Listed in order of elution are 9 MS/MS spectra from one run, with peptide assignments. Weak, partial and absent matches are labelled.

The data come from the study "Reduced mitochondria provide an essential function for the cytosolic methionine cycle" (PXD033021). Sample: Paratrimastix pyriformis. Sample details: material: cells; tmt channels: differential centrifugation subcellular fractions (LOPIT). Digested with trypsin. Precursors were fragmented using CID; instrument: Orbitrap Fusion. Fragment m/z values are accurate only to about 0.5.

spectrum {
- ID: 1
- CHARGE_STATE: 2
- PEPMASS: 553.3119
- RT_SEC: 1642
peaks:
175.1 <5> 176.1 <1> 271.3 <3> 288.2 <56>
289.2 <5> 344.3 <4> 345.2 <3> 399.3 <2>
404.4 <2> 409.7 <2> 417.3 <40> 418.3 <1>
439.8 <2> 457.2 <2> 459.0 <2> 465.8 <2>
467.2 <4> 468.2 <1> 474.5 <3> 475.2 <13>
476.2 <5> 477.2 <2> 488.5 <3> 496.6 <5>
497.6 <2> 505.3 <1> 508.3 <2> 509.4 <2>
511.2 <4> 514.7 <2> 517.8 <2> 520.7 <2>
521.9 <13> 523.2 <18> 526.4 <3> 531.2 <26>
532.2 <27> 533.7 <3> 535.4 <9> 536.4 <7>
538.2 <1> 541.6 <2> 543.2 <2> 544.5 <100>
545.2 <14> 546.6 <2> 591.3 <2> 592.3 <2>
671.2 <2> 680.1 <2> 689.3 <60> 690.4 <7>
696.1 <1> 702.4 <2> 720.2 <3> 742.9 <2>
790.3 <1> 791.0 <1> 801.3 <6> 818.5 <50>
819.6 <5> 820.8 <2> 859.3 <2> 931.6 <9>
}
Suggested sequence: (+229.16)-RTSDEIR - 55% or another sequence or form - 45%
Fragment ions:
175.1: y1
288.2: y2
417.3: y3
532.2: y4
689.3: b4
818.5: b5
931.6: b6
271.3: y2-NH3
399.3: y3-H2O
702.4: y6-H2O
544.5: precursor-H2O++
418.3: y3 isotope
690.4: b4 isotope
819.6: b5 isotope

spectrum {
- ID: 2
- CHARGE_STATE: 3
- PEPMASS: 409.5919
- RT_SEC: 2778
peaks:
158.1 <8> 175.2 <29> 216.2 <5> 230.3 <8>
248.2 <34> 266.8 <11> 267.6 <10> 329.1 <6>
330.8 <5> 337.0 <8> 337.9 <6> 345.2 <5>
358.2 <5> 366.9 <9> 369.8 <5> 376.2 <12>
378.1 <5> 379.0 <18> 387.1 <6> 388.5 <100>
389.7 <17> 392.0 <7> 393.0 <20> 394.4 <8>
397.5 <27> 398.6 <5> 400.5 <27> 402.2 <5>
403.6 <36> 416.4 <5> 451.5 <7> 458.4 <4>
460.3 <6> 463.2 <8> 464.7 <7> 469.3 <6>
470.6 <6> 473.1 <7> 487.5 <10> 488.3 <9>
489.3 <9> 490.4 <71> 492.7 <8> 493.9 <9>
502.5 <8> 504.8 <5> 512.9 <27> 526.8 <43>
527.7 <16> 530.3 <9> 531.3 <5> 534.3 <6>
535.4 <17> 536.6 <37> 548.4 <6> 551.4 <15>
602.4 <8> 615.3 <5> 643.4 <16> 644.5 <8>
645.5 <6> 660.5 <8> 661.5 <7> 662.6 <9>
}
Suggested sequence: not identified

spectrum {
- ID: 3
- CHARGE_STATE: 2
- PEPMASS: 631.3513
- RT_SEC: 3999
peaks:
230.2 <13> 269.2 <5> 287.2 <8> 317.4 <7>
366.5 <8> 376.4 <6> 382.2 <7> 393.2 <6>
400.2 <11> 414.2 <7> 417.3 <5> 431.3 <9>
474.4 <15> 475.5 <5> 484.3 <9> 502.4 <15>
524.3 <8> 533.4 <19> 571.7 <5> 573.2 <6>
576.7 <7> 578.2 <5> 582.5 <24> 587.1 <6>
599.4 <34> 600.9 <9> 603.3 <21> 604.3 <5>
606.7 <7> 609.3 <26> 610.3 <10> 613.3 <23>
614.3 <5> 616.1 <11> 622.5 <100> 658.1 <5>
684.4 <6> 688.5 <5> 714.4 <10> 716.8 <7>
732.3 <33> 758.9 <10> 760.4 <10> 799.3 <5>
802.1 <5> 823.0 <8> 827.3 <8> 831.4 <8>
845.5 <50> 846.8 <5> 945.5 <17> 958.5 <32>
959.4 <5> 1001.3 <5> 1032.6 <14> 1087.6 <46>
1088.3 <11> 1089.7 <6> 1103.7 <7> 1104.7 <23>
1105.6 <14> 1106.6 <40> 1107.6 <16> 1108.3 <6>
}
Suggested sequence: (+229.16)-SNAETILER - 98%
Mods: a TMT 6/10/11-plex tag on the N-terminus
Elemental formula: C50[13C]4H93N14[15N]O19
Calculated monoisotopic mass: 1260.6877 Da
Intensity explained: 49%
Bonds covered: 7 of 8
Protein's organism: Paratrimastix pyriformis
Residues whose order the peaks leave open: E4-T5
Fragment ions:
417.3: y3
760.4: y6
831.4: y7
945.5: y8
431.3: b2
502.4: b3
732.3: b5
845.5: b6
958.5: b7
1087.6: b8
287.2: y2-NH3
400.2: y3-NH3
414.2: b2-NH3
484.3: b3-H2O
613.3: b4-H2O
714.4: b5-H2O
474.4: a3
603.3: a4
622.5: precursor-H2O++
959.4: b7 isotope

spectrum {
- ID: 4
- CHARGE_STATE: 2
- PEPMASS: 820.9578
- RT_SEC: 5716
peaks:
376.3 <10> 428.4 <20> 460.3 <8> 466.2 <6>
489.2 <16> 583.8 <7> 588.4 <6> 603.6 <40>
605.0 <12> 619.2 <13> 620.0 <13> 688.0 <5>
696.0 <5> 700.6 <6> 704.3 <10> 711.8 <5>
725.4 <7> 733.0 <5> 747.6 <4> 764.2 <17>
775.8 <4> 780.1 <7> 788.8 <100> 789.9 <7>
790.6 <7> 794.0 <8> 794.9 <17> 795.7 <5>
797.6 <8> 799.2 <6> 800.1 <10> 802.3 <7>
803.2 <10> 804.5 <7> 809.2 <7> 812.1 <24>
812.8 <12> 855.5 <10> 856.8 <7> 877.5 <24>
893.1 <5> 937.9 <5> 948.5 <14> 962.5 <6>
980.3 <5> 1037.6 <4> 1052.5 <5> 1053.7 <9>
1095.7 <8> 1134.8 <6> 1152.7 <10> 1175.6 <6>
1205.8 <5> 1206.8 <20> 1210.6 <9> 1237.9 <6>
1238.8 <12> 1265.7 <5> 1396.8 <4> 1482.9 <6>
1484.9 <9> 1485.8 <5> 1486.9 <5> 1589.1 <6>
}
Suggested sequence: (+229.16)-NTC(+57.02)VDAYVLK(+229.16) - 55% or another sequence or form - 45%
Fragment ions:
376.3: y1
489.2: y2
704.3: b4
1053.7: b7
1152.7: b8
1265.7: b9
428.4: b2-NH3
802.3: b5-NH3
812.1: precursor-H2O++
812.8: precursor-NH3++

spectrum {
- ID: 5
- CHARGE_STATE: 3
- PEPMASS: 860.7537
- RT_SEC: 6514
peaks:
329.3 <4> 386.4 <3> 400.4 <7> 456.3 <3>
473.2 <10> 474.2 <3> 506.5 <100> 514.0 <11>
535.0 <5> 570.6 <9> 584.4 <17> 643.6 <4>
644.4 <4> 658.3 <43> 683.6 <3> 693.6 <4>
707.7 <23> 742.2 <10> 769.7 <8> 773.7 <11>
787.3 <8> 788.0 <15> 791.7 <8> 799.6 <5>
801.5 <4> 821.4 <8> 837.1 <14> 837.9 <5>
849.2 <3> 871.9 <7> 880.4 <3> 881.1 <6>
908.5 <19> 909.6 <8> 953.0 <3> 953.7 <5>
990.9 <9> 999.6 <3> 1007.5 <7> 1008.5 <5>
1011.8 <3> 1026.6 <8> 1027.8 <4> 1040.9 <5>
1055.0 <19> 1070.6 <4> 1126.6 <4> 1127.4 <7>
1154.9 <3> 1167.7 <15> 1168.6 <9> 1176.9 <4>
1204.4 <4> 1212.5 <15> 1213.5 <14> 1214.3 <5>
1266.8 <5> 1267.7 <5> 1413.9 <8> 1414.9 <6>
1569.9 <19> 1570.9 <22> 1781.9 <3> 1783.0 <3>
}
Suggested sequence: (+42.01)-MEPNQANSEPSVEVPQPAEQK(+229.16) - 30% or another sequence or form - 70%
Fragment ions:
801.5: y5
1026.6: y7
769.7: y12++
1204.4: y20++
570.6: b10++
514.0: y7++ or b4
1027.8: y7 isotope

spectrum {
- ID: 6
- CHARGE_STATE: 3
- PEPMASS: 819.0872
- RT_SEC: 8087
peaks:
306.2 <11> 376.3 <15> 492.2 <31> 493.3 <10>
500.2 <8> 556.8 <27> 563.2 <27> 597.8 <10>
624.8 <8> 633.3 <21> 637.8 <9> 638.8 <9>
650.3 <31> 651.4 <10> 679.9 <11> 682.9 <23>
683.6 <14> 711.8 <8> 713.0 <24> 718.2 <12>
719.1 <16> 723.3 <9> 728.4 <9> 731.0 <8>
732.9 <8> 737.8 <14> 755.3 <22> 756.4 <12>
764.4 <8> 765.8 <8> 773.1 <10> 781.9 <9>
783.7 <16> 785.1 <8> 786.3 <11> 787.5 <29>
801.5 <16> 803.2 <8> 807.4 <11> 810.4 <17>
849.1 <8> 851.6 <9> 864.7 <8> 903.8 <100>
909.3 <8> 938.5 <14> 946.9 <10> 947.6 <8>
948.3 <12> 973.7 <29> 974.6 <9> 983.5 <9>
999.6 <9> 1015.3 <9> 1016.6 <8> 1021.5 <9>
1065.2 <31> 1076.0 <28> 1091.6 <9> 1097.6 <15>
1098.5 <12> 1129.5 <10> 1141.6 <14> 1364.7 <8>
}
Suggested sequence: no confident match

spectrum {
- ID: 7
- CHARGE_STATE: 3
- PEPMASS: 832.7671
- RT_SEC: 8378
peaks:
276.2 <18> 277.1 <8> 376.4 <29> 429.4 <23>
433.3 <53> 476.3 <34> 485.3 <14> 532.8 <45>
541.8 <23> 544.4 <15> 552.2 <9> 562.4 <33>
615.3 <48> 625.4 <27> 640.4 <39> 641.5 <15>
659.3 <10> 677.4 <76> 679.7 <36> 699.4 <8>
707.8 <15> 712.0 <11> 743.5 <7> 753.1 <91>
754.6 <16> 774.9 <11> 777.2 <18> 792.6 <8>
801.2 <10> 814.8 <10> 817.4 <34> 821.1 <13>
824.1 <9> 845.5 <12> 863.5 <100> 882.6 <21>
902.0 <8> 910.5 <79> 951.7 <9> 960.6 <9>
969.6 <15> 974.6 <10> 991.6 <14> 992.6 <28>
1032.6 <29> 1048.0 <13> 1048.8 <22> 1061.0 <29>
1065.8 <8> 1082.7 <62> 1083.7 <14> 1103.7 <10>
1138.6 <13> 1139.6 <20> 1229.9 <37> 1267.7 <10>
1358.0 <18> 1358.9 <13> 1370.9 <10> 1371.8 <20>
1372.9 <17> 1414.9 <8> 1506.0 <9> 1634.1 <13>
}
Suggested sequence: unassigned

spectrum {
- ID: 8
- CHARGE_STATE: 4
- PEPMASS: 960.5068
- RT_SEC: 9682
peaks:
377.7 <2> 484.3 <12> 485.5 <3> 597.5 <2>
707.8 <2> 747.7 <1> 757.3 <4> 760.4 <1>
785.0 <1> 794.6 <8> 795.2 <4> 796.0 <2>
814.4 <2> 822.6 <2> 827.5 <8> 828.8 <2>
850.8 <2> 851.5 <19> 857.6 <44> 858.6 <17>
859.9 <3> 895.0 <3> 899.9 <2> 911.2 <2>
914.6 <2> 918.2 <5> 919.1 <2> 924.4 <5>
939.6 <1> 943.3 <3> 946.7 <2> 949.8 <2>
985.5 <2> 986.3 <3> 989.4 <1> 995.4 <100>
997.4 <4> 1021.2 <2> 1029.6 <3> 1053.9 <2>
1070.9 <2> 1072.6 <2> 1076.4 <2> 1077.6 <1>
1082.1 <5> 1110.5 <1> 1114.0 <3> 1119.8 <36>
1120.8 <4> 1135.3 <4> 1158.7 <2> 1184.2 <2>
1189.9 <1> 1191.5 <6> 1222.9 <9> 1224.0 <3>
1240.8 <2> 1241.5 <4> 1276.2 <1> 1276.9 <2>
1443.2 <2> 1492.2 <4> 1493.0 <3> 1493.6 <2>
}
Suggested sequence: (+229.16)-LLLDHGADVNHPDGDGDSPLIVAMSNVPYLPLVR - 90%
Mods: a TMT 6/10/11-plex tag on the N-terminus
Elemental formula: C168[13C]4H273N44[15N]O52S
Calculated monoisotopic mass: 3837.9926 Da
Intensity explained: 26%
Bonds covered: 6 of 33
Protein's organism: Paratrimastix pyriformis
Residues whose order the peaks leave open: L1-D15, G16-D17, P19-A23, M24-V27, P28-L30, P31-R34
Fragment ions:
484.3: y4
857.6: y7
899.9: b15++
986.3: b17++
1029.6: b18++
851.5: b23+++
485.5: y4 isotope
858.6: y7 isotope

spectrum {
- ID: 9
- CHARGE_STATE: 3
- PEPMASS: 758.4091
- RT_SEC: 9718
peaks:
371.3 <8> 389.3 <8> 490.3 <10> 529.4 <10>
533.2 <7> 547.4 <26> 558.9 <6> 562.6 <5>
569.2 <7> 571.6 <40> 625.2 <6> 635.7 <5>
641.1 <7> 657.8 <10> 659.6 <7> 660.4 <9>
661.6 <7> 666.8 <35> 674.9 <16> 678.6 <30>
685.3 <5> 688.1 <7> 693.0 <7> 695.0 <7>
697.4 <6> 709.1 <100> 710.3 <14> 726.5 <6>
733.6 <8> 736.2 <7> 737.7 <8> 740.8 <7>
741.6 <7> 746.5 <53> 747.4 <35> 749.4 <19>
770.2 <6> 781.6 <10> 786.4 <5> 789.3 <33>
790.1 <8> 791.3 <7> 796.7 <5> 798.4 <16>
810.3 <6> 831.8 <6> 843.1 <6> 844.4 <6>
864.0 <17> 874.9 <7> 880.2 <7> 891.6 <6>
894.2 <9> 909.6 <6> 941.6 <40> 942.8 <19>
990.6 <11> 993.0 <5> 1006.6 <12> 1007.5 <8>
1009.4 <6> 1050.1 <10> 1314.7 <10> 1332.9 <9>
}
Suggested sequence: (+229.16)-ELVPLC(+57.02)PIEDSLMGTLTR - 99%
Mods: a TMT 6/10/11-plex tag on the N-terminus and carbamidomethylation on C6
Elemental formula: C96[13C]4H170N23[15N]O31S2
Calculated monoisotopic mass: 2272.2010 Da
Intensity explained: 47%
Bonds covered: 9 of 17
Protein's organism: Paratrimastix pyriformis
Residues whose order the peaks leave open: E1-V3, P4-L5, P7-E9, D10-L12, L16-T17
Fragment ions:
389.3: y3
490.3: y4
547.4: y5
678.6: y6
1332.9: y12
666.8: y12++
746.5: y13++
571.6: b3
781.6: b5
941.6: b6
641.1: b9++
798.4: b12++
864.0: b13++
1050.1: b17++
371.3: y3-H2O
529.4: y5-H2O
660.4: y6-H2O
1314.7: y12-H2O
657.8: y12-H2O++
789.3: b12-H2O++
990.6: b16-H2O++